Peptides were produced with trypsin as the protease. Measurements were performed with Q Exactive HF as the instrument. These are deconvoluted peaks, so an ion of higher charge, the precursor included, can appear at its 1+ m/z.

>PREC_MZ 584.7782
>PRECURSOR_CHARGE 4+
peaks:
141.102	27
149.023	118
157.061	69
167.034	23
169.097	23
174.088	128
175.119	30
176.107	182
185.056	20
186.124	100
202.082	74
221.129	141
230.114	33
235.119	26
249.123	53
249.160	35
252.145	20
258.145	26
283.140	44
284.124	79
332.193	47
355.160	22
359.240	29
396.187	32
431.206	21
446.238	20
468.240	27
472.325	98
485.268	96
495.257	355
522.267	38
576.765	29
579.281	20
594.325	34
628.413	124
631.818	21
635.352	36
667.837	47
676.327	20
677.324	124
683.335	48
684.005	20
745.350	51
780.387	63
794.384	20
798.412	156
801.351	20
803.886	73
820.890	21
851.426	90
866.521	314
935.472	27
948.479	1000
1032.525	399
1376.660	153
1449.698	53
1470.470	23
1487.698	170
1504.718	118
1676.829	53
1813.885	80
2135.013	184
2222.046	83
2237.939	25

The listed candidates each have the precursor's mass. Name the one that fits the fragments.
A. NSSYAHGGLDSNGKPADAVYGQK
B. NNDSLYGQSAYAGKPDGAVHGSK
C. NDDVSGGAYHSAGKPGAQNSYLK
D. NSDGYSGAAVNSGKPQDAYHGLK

Choice A (NSSYAHGGLDSNGKPADAVYGQK). b and y ions that find a matching peak: 14 for A, 1 for B, 1 for C and 3 for D.

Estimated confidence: 0.99
Fragment assignments: {"332.193": "y3", "495.257": "y4", "594.325": "y5", "780.387": "y7", "851.426": "y8", "948.479": "y9", "667.837": "y13^2", "1449.698": "y14", "1676.829": "y17", "1813.885": "y18", "683.335": "y20^3", "2135.013": "y21", "2222.046": "y22", "202.082": "b2", "258.145": "y2-NH3", "185.056": "b2-NH3", "174.088": "a2", "141.102": "internal PA-CO", "169.097": "internal PA", "186.124": "internal GK", "284.124": "internal PAD", "355.160": "internal PADA"}